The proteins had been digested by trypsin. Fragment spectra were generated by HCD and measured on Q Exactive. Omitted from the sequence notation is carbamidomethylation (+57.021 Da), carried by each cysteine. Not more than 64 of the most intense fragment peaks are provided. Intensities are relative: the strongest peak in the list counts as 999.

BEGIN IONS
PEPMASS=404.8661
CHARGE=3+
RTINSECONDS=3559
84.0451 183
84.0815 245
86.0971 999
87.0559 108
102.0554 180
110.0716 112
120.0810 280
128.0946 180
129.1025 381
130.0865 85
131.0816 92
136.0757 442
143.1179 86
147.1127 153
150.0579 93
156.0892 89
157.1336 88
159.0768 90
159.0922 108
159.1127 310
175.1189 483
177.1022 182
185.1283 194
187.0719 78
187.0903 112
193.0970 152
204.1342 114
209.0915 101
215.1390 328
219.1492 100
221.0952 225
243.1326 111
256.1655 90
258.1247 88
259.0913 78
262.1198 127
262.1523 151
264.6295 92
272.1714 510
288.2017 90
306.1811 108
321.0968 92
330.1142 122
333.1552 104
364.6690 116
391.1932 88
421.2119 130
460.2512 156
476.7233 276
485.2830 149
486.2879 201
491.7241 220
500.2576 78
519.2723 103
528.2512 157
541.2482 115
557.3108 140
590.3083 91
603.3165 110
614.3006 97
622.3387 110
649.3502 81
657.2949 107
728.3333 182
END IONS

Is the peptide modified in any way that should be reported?
None.

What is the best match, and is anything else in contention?
LEELAEHESR
Posterior probability: 0.99

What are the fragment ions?
84.05 [imm. E-H2O], 86.10 [imm. L/I], 102.06 [imm. E], 110.07 [imm. H], 175.12 [y1], 215.14 [a2], 243.13 [b2], 262.15 [y2], 264.63 [y4²⁺], 364.67 [y6²⁺], 391.19 [y3], 421.21 [y7²⁺], 476.72 [y8-H2O²⁺], 528.25 [y4], 541.25 [y9-H2O²⁺], 657.29 [y5], 728.33 [y6]